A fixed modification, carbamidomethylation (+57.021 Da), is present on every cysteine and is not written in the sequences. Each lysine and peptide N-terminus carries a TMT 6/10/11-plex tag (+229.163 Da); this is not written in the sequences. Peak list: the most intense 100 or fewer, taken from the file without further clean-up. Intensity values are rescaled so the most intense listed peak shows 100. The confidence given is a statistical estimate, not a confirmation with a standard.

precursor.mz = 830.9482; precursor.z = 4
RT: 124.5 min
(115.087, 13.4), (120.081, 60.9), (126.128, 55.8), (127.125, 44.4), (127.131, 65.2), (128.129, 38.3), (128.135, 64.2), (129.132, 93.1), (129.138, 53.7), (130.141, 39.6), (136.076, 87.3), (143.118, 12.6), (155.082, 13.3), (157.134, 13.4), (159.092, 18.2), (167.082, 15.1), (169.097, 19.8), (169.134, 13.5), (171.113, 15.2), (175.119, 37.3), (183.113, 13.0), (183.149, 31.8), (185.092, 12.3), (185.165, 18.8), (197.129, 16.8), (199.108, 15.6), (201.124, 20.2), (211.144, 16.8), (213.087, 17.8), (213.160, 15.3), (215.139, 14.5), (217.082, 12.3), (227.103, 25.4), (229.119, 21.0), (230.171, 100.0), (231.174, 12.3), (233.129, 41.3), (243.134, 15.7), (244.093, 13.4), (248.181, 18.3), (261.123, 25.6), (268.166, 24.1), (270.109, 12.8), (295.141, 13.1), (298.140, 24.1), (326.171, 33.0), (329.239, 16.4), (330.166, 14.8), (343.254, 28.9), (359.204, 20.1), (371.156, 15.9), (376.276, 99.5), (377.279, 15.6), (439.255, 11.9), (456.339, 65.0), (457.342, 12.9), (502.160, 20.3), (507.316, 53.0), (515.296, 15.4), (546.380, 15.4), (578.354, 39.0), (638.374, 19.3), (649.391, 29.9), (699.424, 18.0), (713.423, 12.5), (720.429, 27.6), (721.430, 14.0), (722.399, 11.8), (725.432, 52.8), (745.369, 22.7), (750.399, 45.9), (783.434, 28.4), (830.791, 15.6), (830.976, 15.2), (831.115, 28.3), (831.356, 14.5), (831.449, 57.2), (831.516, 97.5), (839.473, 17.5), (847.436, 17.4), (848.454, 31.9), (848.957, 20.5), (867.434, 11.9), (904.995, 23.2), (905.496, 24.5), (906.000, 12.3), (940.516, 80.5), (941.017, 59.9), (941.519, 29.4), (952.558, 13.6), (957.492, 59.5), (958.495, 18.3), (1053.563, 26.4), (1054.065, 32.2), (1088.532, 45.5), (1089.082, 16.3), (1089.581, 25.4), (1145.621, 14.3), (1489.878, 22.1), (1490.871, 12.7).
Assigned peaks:
mz,ion
175.119,y1
359.204,y3
515.296,y5
725.432,y7
839.473,y8
952.558,y9
1489.878,y14
343.254,b1
456.339,b2
713.423,b4
957.492,b6
1088.532,b7
268.166,internal-PLG
270.109,internal-PDG
326.171,internal-LPD
371.156,internal-PDGT
439.255,internal-PLDI
502.160,internal-PCED
136.076,imm(Y)
230.171,tag ion
126.128,reporter ion
127.125,reporter ion
127.131,reporter ion
128.129,reporter ion
128.135,reporter ion
129.132,reporter ion
129.138,reporter ion
130.141,reporter ion
231.174,tag ion+i
457.342,b2+i
958.495,b6+i
1490.871,y14+i
Sequences that fit: {"ILPCEDMPYLPDGTPLDIVLNPLGVPSR": "90%"}
Mods: only the fixed ones
Chemical formula: C147[13C]4H243N34[15N]O44S2
Theoretical neutral mass: 3319.7399 Da
Explained intensity: 41%
Precursor neutral mass: 3319.764 Da
Order not shown by the fragments: P3-C4, E5-D6, P8-T14, P15-V19, P22-L23, G24-V25, P26-S27

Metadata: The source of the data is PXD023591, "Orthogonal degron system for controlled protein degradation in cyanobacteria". The biological material was derived from Synechococcus elongatus PCC 7942 = FACHB-805. Experimental condition: strain: PCC 7942; method: TMT labelling, nanoLC-MS/MS Q Exactive HF-X, HCD DDA; mixed conditions: uninduced, 2 h induced, 4 h induced degron system (3 replicates each). The protein sample was treated with trypsin for digestion.